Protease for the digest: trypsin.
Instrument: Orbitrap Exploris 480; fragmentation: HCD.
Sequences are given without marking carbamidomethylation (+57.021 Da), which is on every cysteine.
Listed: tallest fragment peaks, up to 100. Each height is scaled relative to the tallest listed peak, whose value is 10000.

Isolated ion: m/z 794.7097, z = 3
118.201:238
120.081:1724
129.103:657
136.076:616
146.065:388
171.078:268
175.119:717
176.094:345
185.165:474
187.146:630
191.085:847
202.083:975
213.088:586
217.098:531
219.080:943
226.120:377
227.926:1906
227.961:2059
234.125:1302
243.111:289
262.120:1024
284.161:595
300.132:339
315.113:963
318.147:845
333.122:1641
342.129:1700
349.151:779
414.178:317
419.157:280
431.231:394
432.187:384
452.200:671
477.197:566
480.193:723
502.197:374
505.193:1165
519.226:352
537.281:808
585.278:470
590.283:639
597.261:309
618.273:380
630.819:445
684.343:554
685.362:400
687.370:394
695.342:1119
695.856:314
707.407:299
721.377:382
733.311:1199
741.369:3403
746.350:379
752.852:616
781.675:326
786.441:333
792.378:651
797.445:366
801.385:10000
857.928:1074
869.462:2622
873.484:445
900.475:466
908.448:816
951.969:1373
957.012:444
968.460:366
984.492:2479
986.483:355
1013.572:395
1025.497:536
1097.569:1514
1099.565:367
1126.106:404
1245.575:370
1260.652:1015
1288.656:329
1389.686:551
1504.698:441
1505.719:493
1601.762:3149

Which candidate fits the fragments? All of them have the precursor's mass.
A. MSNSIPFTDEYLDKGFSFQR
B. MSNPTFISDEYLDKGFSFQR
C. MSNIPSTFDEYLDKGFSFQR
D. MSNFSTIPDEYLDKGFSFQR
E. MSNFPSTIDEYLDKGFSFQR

Choice D, MSNFSTIPDEYLDKGFSFQR.

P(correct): 0.99
Peak identities: {"120.081": "F immonium", "136.076": "Y immonium", "175.119": "y1", "191.085": "a2", "202.083": "internal SN", "213.088": "internal PD", "219.080": "b2", "234.125": "internal NF-28", "262.120": "internal NF", "315.113": "b3-18", "333.122": "b3", "342.129": "internal PDE", "349.151": "internal SNF", "452.200": "a4", "480.193": "b4", "505.193": "internal PDEY", "537.281": "y4", "618.273": "internal PDEYL", "630.819": "y10^2", "684.343": "y5", "695.342": "y11^2", "741.369": "y6", "752.852": "y12^2", "792.378": "y13-18^2", "801.385": "y13^2", "857.928": "y14^2", "869.462": "y7", "908.448": "y15^2", "951.969": "y16^2", "984.492": "y8", "1025.497": "y17^2", "1097.569": "y9", "1260.652": "y10", "1389.686": "y11", "1504.698": "y12", "1601.762": "y13"}